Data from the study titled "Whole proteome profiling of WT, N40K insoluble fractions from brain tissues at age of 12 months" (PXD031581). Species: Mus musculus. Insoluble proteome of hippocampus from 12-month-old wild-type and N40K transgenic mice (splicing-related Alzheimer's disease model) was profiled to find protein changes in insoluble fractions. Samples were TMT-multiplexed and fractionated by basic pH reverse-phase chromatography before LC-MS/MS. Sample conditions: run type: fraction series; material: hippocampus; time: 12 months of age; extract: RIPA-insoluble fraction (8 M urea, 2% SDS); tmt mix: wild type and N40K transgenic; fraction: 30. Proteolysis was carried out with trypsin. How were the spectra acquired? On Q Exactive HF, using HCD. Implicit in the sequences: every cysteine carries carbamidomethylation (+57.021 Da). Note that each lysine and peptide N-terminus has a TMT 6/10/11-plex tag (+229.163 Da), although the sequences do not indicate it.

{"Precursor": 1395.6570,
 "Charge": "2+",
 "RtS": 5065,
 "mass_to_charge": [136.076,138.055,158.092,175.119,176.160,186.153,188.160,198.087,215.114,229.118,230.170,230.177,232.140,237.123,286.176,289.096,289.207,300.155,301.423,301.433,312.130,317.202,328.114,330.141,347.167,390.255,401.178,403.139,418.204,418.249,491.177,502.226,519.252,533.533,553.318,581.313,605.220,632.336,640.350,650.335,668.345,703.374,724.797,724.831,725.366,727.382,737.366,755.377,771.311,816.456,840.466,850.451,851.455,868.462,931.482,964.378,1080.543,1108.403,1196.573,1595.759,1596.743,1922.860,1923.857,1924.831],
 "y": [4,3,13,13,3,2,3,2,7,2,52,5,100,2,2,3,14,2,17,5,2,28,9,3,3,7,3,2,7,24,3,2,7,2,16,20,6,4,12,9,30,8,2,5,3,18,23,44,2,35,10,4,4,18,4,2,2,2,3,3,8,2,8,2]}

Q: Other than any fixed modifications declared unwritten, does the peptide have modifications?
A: No modification to report.

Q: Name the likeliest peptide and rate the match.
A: STYSSLPDDYNCQVDLALTADGR, secure

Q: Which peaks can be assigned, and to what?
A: y1 = 175.119 | y2 = 232.140 | y3 = 347.167 | y4 = 418.204 | y5 = 519.252 | y6 = 632.336 | y7 = 703.374 | y8 = 816.456 | y9 = 931.482 | y14 = 1595.759 | y17 = 1922.860 | b1 = 317.202 | b2 = 418.249 | b3 = 581.313 | b4 = 668.345 | b5 = 755.377 | b6 = 868.462 | b8 = 1080.543 | y1-NH3 = 158.092 | y2-NH3 = 215.114 | y3-NH3 = 330.141 | y4-NH3 = 401.178 | y5-NH3 = 502.226 | b4-H2O = 650.335 | b5-H2O = 737.366 | b6-H2O = 850.451 | a1 = 289.207 | a2 = 390.255 | a3 = 553.318 | a4 = 640.350 | a5 = 727.382 | a6 = 840.466 | internal DL = 229.118 | internal ALT = 286.176 | internal CQ = 289.096 | internal DLA = 300.155 | internal PDD = 328.114 | internal NCQ = 403.139 | internal PDDY = 491.177 | internal PDDYN = 605.220 | immonium Y = 136.076 | whole tag = 230.170 | b6-H2O iso1 = 851.455

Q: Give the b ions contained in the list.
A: b1, b2, b3, b4, b5, b6 and b8.

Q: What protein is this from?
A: Large ribosomal subunit protein mL42 (Mrpl42, Q9CPV3), residues 33 to 55.